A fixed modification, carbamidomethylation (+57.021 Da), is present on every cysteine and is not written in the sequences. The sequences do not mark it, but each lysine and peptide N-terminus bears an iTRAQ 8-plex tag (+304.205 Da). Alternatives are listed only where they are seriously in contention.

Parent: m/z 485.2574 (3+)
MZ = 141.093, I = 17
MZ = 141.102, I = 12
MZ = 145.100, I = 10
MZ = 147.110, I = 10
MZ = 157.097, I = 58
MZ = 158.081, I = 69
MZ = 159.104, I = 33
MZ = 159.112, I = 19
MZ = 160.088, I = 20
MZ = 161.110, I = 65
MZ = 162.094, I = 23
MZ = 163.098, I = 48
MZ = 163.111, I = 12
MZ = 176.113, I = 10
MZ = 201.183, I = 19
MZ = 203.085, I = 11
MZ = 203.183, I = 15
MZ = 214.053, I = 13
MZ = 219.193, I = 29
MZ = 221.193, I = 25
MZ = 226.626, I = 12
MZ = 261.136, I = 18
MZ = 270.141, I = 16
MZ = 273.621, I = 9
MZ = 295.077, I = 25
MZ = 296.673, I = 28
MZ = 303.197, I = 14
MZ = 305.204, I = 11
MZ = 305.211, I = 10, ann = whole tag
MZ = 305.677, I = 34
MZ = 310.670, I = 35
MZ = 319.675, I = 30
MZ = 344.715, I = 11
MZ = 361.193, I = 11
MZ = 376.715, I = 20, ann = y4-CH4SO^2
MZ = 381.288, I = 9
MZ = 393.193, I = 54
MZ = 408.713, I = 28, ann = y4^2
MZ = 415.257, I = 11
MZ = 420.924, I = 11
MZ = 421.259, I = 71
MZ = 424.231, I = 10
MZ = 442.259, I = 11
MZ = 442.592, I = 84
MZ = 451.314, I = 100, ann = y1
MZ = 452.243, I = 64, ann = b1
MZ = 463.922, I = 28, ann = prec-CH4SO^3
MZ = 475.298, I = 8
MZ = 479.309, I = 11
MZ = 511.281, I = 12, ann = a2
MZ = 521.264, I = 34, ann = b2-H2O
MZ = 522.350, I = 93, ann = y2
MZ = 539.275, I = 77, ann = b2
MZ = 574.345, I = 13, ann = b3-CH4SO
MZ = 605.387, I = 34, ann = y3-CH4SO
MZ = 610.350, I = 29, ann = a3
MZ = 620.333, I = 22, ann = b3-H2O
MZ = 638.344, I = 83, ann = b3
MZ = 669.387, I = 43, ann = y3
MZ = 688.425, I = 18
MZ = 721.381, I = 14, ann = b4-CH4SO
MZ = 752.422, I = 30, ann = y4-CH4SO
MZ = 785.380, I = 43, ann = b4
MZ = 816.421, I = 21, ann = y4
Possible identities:
1) M[Oxidation]SVM[Oxidation]M[Oxidation]AK: confident, 99%
Chemical formula: C46[13C]14H108N14[15N]2O18S3 | Bonds covered: 6 of 6 | Residues whose order the peaks leave open: none

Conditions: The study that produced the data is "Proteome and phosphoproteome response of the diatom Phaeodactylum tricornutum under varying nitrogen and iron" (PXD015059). Sample from Phaeodactylum tricornutum. Experimental condition: material: cells; fraction: fraction 4. For these measurements the instrument was LTQ Orbitrap Velos.